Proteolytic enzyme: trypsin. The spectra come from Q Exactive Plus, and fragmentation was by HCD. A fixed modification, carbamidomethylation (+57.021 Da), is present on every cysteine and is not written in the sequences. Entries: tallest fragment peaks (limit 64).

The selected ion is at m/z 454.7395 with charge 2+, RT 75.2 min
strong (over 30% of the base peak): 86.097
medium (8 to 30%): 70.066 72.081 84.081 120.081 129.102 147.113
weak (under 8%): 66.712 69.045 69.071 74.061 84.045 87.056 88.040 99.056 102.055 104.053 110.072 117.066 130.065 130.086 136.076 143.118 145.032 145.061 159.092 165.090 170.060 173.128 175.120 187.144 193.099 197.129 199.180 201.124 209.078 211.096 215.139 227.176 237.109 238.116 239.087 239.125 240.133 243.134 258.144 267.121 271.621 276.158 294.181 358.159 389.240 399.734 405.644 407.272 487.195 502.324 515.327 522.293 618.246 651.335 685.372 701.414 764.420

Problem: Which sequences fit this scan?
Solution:
* GSIEDLFK: 0.99

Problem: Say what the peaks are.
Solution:
mz,ion
84.045,imm. E-H2O
84.081,imm. K-NH3
86.097,imm. L/I
88.040,imm. D
102.055,imm. E
117.066,a2+
120.081,imm. F
129.102,y1-H2O+
130.086,y1-NH3+
145.061,b2+
147.113,y1+
173.128,int. SI-CO
201.124,int. SI
215.139,int. IE-CO
240.133,b3-H2O+
243.134,int. IE
258.144,b3+
294.181,y2+
358.159,int. IED
522.293,y4+
651.335,y5+
764.420,y6+

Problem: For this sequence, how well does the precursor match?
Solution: With a calculated m/z of 454.7398, the error comes to -0.7 ppm.